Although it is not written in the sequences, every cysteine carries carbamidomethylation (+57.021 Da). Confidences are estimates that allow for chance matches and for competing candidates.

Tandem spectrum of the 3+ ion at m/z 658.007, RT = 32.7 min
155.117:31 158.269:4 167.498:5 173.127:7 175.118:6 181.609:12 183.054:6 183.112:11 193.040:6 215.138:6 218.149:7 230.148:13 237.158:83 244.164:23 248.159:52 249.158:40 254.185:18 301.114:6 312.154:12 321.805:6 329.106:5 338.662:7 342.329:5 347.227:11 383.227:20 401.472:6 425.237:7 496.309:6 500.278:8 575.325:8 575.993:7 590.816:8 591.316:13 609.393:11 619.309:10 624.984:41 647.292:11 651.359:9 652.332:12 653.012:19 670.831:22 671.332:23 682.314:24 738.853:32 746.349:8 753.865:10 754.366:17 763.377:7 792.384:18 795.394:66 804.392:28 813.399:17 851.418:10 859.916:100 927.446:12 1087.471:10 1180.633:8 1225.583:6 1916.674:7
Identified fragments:
* 183.112 = b3-H2O++
* 230.148 = y2-H2O
* 237.158 = b2-NH3
* 248.159 = y2
* 254.185 = b2
* 347.227 = y3
* 383.227 = b3
* 496.309 = b4
* 590.816 = b10++
* 609.393 = b5
* 652.332 = parent-NH3+++
* 670.831 = b11++
* 671.332 = b11++ isotope
* 682.314 = y12++
* 738.853 = y13++
* 753.865 = b13-H2O++
* 754.366 = b13-NH3++
* 792.384 = y7
* 795.394 = y14++
* 804.392 = b14-H2O++
* 813.399 = b14++
* 859.916 = y15++
* 1180.633 = b10
Top candidate: (+26)-VKELLANRDDCPSTVTK, 0.80
Measured neutral mass: 1970.999 Da

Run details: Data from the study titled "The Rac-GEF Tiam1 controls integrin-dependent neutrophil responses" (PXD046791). Sample organism: Mus musculus. Sample details: material: neutrophils; treatment: fMLP; bait GST-Rac1-G15A; extract: GST-Rac1-G15A pull-down, high-pH reversed-phase fractions. The protease used was trypsin. Instrument: Orbitrap Fusion Lumos (fragmentation by HCD).